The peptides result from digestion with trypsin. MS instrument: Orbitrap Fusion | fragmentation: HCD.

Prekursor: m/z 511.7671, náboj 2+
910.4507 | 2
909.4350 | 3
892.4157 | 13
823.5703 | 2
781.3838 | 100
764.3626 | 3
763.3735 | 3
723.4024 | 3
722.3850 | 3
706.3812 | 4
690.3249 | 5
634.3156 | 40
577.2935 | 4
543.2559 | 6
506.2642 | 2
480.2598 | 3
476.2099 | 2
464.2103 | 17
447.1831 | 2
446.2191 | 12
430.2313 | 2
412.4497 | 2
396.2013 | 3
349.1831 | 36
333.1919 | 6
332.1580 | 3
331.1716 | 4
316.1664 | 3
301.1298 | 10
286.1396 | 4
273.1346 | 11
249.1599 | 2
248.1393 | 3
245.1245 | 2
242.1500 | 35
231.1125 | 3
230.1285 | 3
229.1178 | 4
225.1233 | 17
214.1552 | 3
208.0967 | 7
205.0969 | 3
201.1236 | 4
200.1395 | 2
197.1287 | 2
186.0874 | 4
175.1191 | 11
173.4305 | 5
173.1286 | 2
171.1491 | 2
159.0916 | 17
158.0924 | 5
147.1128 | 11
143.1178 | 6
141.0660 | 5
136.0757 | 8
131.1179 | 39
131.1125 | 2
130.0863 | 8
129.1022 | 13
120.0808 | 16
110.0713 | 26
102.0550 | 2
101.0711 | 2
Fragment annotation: 781.38 -> y7, 634.32 -> y6, 349.18 -> y3, 242.15 -> b2, 464.21 -> y4, 225.12 -> b2-NH3, 120.08 -> imm. F, 892.42 -> y8-NH3, 446.22 -> y8-H2O²⁺, 175.12 -> y1, 158.09 -> y1-NH3, 577.29 -> y5, 201.12 -> internal-LD-CO, 229.12 -> internal-LD, 331.17 -> y3-H2O, 286.14 -> internal-GLD, 332.16 -> y3-NH3, 214.16 -> a2, 764.36 -> y7-NH3, 205.10 -> internal-FG, 909.44 -> y8, 763.37 -> y7-H2O, 101.07 -> imm. Q, 245.12 -> y2-NH3, 447.18 -> y4-NH3
Top hit: LQFGLDSSR
Confidence: firm
Mods: none; Theoretical neutral mass: 1021.5193 Da; Precursor error: +0.4 ppm; Bonds covered: 7 of 8; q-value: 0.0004; Neutral mass: 1021.520 Da
Probable co-eluting peptide: HYIEFWK [z=2] - 147.11 -> y1, 301.13 -> b2, 333.19 -> y2, 480.26 -> y3, 543.26 -> b4, 690.32 -> b5, 722.39 -> y5